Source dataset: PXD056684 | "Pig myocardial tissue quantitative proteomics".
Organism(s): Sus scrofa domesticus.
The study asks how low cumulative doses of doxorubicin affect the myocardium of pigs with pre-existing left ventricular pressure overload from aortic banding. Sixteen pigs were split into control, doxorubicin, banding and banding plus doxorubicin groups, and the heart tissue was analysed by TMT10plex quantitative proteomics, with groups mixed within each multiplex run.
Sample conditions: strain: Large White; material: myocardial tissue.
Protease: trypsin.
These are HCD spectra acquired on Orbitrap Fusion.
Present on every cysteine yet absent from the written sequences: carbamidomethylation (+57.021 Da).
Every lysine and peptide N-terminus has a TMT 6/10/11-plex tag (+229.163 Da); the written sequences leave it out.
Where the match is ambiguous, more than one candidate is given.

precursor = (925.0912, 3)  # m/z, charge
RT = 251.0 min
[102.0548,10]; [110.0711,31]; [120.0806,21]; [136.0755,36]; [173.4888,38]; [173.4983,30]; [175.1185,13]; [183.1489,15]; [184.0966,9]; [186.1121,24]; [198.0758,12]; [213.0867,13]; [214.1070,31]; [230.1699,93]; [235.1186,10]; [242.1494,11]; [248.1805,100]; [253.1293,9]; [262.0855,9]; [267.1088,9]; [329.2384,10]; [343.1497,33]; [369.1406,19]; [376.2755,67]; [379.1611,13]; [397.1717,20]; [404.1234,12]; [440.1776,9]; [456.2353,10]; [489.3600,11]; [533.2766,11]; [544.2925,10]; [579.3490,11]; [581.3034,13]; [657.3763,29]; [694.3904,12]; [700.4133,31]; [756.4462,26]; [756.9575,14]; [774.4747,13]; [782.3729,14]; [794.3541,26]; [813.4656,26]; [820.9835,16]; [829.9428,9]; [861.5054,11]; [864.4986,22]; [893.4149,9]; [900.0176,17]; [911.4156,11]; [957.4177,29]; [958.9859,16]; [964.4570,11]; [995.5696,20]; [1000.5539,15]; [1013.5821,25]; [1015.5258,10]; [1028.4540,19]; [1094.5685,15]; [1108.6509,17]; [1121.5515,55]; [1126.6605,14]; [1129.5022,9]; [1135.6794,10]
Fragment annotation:
  253.1293 y_2 +HP
  581.3034 y_6
  694.3904 y_7 +I
  864.4986 y_9 +AV
  533.2766 b_3 +TSD
  794.3541 b_6 +M[Oxidation]GG
  957.4177 b_7 +Y
  1028.4540 b_8 +A
  1129.5022 b_9 +T
  235.1186 y_2-H2O
  893.4149 b_7-CH4SO
  964.4570 b_8-CH4SO
  102.0548 immonium E
  110.0711 immonium H
  120.0806 immonium F
  136.0755 immonium Y
  230.1699 whole tag
Best candidate: TSDM[Oxidation]GGYATCQDFTEAVIGALSHP [90%]
Elemental formula: C115[13C]4H182N29[15N]O42S2
Calculated monoisotopic mass: 2772.2574 Da
Mass error: -2.0 ppm
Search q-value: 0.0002
Protein: Isocitrate dehydrogenase [NAD] subunit beta, mitochondrial (Fragments) (IDH3B, P56472)
Protein positions: 80-103
Taxon: Sus scrofa
Observed mass: 2772.252 Da
Order taken from the database: T1-D3, M4-G6, C10-E15, A16-V17, G19-S22, H23-P24